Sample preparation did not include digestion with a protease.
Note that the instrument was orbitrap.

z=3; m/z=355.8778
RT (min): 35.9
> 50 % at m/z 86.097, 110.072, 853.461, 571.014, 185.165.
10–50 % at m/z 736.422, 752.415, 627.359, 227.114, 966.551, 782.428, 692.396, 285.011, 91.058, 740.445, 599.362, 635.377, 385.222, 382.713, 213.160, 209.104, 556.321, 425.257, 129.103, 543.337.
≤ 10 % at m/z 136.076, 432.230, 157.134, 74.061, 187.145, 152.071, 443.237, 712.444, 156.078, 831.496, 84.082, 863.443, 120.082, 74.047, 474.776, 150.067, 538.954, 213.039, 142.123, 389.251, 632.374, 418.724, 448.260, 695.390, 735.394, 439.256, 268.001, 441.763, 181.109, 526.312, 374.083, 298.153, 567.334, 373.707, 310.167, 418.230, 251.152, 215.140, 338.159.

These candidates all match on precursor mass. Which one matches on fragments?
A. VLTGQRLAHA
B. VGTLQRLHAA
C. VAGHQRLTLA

Choice A (VLTGQRLAHA). b and y ions with a match: 8 for A, 4 for B and 2 for C.

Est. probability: 0.99
Annotation: 74.061 -> Imm-T; 86.097 -> Imm-L/I; 110.072 -> Imm-H; 185.165 -> a2; 187.145 -> internal-LT-CO; 209.104 -> y2-H2O; 213.160 -> b2; 215.140 -> internal-LT; 227.114 -> y2; 298.153 -> y3; 418.230 -> y8-H2O++; 418.724 -> y8-NH3++; 443.237 -> internal-TGQR; 474.776 -> y9-H2O++; 567.334 -> y5; 695.390 -> y6; 735.394 -> y7-NH3; 752.415 -> y7; 853.461 -> y8; 966.551 -> y9